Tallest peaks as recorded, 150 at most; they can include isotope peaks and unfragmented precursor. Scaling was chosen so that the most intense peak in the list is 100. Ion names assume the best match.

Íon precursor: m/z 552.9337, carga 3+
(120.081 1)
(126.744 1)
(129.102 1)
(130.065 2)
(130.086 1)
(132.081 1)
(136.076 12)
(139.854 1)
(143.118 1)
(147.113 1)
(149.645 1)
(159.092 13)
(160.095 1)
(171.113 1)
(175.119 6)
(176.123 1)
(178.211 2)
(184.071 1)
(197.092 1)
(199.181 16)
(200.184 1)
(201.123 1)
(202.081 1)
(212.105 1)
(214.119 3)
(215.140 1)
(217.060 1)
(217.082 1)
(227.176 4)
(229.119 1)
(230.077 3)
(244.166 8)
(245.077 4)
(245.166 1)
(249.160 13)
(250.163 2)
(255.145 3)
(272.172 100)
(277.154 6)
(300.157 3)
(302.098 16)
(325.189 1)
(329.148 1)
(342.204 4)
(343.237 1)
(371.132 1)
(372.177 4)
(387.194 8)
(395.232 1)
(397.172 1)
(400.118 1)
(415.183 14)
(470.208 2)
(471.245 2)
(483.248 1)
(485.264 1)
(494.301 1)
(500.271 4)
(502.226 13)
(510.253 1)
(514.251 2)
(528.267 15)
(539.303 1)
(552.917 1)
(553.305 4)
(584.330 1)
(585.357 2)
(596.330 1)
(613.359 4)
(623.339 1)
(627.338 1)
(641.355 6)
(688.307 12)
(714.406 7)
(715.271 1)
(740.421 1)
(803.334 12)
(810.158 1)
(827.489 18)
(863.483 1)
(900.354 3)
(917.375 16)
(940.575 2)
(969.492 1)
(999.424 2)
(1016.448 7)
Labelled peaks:
- y1, 175.119
- y2, 272.172
- y4, 502.226
- y5, 688.307
- y6, 803.334
- y7, 917.375
- y8, 1016.448
- b2, 227.176
- b3, 342.204
- b4, 471.245
- b5, 528.267
- b6, 641.355
- b7, 740.421
- b9, 969.492
- y2-NH3, 255.145
- y7-NH3, 900.354
- y8-NH3, 999.424
- b5-H2O, 510.253
- b6-H2O, 623.339
- a2, 199.181
- a5, 500.271
- a6, 613.359
- int(GI-CO), 143.118
- int(GI), 171.113
- int(ID-CO), 201.123
- int(ND-CO), 202.081
- int(VN), 214.119
- int(DE-CO), 217.082
- int(ID), 229.119
- int(ND), 230.077
- int(DE), 245.077
- int(EGI), 300.157
- int(DEG), 302.098
- int(VND), 329.148
- int(IDEG), 415.183
- Imm-W, 159.092
- Imm-W isotope, 160.095
- y1 isotope, 176.123
- a2 isotope, 200.184
Proposed peptide: LIDEGIVNDWDDPR
Confidence in the match: 0.99
Other contenders: none
Mods: none | Chemical formula: C72H109N19O26 | Calculated mass: 1655.7791 Da | Cleavages seen: 11 of 13 | Species: Trichoplusia ni | Order taken from the database: none

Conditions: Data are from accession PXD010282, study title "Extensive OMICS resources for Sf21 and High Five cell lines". Species listed for the study: Spodoptera frugiperda and Trichoplusia ni. The sample: strain: High Five; material: cells; extract: tryptic peptides, high pH reversed-phase prefractionated; method: MaxQuant Andromeda peak list, HCD FTMS. Proteins were subjected to digestion with trypsin. Fragment m/z values are singly charged equivalents where a charge could be assigned, and as recorded otherwise.